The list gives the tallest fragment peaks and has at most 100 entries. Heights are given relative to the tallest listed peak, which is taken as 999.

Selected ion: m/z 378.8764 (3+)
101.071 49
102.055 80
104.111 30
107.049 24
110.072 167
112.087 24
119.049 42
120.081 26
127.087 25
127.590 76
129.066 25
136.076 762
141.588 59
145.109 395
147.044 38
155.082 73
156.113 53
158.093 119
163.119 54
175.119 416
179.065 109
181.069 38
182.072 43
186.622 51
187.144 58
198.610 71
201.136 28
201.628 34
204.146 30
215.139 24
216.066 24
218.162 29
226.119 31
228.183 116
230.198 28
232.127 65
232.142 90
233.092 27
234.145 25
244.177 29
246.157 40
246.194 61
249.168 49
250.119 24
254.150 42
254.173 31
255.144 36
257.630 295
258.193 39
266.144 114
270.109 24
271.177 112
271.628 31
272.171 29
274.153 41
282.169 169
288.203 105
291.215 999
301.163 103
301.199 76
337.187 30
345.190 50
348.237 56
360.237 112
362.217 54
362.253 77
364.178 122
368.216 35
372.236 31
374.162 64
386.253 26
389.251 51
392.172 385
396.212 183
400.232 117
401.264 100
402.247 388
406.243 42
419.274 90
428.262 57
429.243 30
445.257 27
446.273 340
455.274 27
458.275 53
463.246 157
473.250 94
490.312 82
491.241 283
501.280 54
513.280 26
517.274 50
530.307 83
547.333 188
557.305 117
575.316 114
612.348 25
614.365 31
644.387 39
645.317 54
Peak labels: 291.22 y1 | 419.27 y2 | 490.31 y3 | 547.33 y4 | 644.39 y5 | 232.14 b1 | 392.17 b2 | 491.24 b3 | 645.32 b5 | 401.26 y2-H2O | 402.25 y2-NH3 | 201.63 y2-NH3²⁺ | 530.31 y4-NH3 | 374.16 b2-H2O | 204.15 a1 | 364.18 a2 | 463.25 a3 | 226.12 internal PGA | 254.15 internal VPG | 101.07 imm. Q | 145.11 tag ion
Proposed sequence: [+144.1021]-SC[+57.0215]VPGAQK[+144.1021] (prob. 0.99)
Modified residues: an iTRAQ 4-plex tag on the N-terminus, carbamidomethylation on C2 and an iTRAQ 4-plex tag on K8
Precursor mass error: -2.9 ppm
Matched intensity: 38%
Cleavages seen: 7 of 7
Protein's organism: Mus musculus
Stretches of unproven order: none

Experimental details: Derived from Mus musculus. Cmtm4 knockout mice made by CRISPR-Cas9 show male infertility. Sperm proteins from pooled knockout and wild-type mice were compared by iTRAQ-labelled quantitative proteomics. Experimental condition: material: sperm; itraq mix: Cmtm4 knockout and wild type. The digestion used trypsin. Instrument | Q Exactive.